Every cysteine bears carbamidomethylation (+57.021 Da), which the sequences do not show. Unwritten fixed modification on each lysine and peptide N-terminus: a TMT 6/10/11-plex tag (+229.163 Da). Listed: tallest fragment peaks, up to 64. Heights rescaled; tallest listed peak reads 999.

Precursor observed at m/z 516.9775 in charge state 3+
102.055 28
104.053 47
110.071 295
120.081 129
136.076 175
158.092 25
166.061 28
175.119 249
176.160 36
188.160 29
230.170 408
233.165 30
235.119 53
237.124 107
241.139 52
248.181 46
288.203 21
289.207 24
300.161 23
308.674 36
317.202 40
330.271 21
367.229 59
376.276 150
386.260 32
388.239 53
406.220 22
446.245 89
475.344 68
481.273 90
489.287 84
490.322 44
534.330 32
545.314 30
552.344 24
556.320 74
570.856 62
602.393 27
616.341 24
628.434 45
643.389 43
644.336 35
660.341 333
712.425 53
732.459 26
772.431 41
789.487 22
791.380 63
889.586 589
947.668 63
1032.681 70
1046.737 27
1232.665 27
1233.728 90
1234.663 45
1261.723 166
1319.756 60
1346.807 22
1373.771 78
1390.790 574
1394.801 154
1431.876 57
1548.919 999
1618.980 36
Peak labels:
175.119 y1+
288.203 y2+
889.586 y5+
552.344 y7++
317.202 b1+
446.245 b2+
545.314 b3+
660.341 b4+
791.380 b5+
1261.723 b7+
158.092 y1-NH3+
628.434 y3-NH3+
289.207 a1+
1233.728 a7+
1548.919 precursor+
602.393 int. MLK
102.055 immonium E
104.053 immonium M
230.170 whole tag
Suggested sequence: SEVDMLKIR [0.99]
Modified residues: only the fixed ones | Formula: C62[13C]8H123N15[15N]2O19S | Monoisotopic mass: 1547.9111 Da | Error: -0.3 ppm | Explained intensity: 50% | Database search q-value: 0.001

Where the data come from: organism=Homo sapiens. Conditions of this sample: material: esophageal biopsy; multiplexed: Barrett's esophagus, paired adjacent normal and non-Barrett's control biopsies. Digest: trypsin. Spectra were acquired on Q Exactive HF-X. The peak lists were processed by MaxQuant, which moves fragments of known charge to their 1+ m/z.